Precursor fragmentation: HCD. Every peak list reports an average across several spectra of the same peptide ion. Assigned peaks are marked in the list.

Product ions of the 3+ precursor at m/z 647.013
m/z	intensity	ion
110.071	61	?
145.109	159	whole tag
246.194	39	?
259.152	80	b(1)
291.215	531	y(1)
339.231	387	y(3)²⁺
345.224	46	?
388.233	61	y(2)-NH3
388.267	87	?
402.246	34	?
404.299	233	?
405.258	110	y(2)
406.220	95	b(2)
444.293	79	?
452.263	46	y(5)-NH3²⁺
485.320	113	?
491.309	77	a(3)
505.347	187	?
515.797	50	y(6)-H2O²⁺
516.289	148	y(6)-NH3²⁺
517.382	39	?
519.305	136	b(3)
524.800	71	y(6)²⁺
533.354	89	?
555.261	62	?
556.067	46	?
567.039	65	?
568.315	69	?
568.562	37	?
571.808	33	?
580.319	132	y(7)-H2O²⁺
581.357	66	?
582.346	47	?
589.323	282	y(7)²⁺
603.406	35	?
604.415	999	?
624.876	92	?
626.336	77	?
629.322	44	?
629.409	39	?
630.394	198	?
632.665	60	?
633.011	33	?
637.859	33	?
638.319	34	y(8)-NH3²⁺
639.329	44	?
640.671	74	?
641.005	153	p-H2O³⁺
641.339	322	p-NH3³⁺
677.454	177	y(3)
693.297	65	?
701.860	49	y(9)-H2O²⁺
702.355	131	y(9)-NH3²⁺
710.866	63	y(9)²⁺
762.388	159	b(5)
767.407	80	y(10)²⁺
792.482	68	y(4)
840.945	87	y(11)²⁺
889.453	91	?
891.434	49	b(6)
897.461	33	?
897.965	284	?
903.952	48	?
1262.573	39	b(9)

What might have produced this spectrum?
(itraq4)-NFIQDEQQDK(itraq4)NK(itraq4)
Confidence: 99%

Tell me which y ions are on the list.
y1, y2, y3, y4, y6, y7, y9, y10 and y11.

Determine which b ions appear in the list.
b1, b2, b3, b5, b6 and b9.

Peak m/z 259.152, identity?
The peak at m/z 259.152 comes from b(1), that is, the first residue (N), charge 1+.